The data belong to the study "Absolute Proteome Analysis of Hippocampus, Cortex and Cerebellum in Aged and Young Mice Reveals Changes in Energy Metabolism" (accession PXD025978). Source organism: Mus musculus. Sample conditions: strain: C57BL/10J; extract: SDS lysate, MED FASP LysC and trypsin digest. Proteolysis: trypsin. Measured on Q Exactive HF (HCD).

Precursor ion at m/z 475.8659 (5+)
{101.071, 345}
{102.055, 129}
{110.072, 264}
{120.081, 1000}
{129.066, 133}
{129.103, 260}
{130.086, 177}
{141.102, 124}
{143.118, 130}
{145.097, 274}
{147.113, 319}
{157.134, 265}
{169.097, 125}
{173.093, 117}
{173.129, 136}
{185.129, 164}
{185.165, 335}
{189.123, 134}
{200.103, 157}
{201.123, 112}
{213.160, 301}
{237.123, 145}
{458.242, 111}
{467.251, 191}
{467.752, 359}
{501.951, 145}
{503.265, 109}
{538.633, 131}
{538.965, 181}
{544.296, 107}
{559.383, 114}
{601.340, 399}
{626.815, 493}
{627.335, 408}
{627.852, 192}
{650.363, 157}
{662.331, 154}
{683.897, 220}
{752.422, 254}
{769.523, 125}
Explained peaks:
ion	m/z
y1 +K	147.113
y12 2+	683.897
y13 2+ +H	752.422
y13 3+	501.951
y16 3+ +GLQ	601.340
y17 3+ +F	650.363
b2 +IA	185.129
y1-H2O	129.103
y1-NH3	130.086
a2	157.134
immonium Q	101.071
immonium E	102.055
immonium H	110.072
immonium F	120.081
Best candidate: IAQNFGLQHLSSGHLLRENLK (90%)
Calculated monoisotopic mass: 2374.2870 Da
Explained intensity: 46%
Backbone bonds with an ion: 6 of 20
From protein: Adenylate kinase 4, mitochondrial (Ak4, Q9WUR9)
Location: 25-45
Observed mass: 2374.293 Da
Stretches of unproven order: I1-A2, Q3-N4, G6-Q8, L10-L20